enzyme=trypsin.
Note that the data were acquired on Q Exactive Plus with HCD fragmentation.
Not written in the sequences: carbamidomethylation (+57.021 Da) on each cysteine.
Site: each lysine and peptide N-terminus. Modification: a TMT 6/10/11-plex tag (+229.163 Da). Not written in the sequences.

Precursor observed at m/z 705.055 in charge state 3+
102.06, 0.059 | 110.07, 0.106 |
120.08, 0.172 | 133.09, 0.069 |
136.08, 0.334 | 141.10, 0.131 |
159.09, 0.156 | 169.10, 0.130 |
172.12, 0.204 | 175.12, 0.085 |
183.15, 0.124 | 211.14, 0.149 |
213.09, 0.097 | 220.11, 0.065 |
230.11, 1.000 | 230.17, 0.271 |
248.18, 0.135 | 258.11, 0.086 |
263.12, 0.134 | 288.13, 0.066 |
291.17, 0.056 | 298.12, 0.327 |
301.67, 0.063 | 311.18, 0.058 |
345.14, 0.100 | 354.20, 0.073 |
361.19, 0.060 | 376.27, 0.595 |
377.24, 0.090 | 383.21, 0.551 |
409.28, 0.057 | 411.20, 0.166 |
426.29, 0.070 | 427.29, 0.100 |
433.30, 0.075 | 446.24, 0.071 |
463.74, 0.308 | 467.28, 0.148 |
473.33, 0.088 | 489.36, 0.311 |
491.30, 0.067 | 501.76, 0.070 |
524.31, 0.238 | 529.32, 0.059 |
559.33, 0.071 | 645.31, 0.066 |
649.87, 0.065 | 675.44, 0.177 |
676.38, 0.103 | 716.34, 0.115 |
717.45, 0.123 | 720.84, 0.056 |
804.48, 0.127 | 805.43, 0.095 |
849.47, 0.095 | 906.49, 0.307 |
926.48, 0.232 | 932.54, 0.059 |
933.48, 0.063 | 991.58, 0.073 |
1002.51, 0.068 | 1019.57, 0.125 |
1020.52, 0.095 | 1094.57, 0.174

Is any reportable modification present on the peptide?
No reportable modification.

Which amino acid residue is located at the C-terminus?
Residue: arginine (R).

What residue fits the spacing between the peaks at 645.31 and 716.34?
The gap amounts to 71.03; the matching residue is alanine (A) at residue mass 71.04.

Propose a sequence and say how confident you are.
- FFPLDGLPAPLAFDHAR (0.99)

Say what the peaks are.
* 175.12 = y1
* 645.31 = y5
* 716.34 = y6
* 926.48 = y8
* 463.74 = y8²⁺
* 1094.57 = y10
* 377.24 = b1
* 524.31 = b2
* 849.47 = b5
* 906.49 = b6
* 1019.57 = b7
* 991.58 = a7
* 110.07 = immonium H
* 120.08 = immonium F
* 230.17 = intact tag

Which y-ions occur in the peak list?
y1, y5, y6, y8 and y10.